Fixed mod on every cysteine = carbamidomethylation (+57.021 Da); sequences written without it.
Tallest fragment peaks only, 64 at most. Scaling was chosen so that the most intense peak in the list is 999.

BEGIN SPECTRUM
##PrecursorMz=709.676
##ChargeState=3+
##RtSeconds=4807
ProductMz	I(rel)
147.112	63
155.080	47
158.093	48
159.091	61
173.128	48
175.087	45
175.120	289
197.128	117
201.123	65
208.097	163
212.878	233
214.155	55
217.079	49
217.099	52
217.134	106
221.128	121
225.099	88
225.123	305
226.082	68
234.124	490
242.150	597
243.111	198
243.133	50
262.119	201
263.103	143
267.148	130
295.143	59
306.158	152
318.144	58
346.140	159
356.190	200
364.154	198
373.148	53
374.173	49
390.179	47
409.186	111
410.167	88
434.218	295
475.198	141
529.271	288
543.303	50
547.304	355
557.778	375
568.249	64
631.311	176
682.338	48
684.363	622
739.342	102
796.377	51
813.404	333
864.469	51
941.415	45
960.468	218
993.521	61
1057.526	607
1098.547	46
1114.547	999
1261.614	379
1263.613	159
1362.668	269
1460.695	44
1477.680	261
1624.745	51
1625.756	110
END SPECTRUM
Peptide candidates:
* IQNFFDTFGPFEHIQMR: 99%
Chemical formula: C99H139N25O26S; Monoisotopic mass: 2126.0044 Da; Share of listed intensity explained: 76%; Backbone bonds with an ion: 15 of 16; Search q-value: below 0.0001; Protein: Uncharacterized protein (DPMN_185310, A0A9D4DK61); Neutral mass: 2126.006 Da; Order taken from the database: I1-Q2
What each peak is: 155.080: internal-GP | 158.093: y1-NH3 | 175.120: y1 | 214.155: a2 | 225.123: b2-NH3 | 234.124: internal-NF-CO | 242.150: b2 | 243.111: internal-QN | 262.119: internal-NF | 263.103: internal-FD | 267.148: internal-FF-CO | 295.143: internal-FF | 306.158: y2 | 356.190: b3 | 374.173: internal-PFE | 390.179: internal-QNF | 409.186: internal-NFF | 434.218: y3 | 529.271: y8²⁺ | 547.304: y4 | 557.778: y9²⁺ | 631.311: y10²⁺ | 684.363: y5 | 739.342: y12²⁺ | 796.377: y6-NH3 | 813.404: y6 | 960.468: y7 | 1057.526: y8 | 1114.547: y9 | 1261.614: y10 | 1362.668: y11 | 1477.680: y12 | 1624.745: y13

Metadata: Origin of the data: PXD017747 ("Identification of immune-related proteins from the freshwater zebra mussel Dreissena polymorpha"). Source organism: Dreissena polymorpha. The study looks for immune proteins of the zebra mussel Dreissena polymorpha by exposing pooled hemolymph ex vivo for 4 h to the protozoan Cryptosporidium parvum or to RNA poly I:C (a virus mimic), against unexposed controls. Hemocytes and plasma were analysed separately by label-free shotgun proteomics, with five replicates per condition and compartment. Peptides were produced with trypsin as the protease. Spectra were acquired on Q Exactive HF.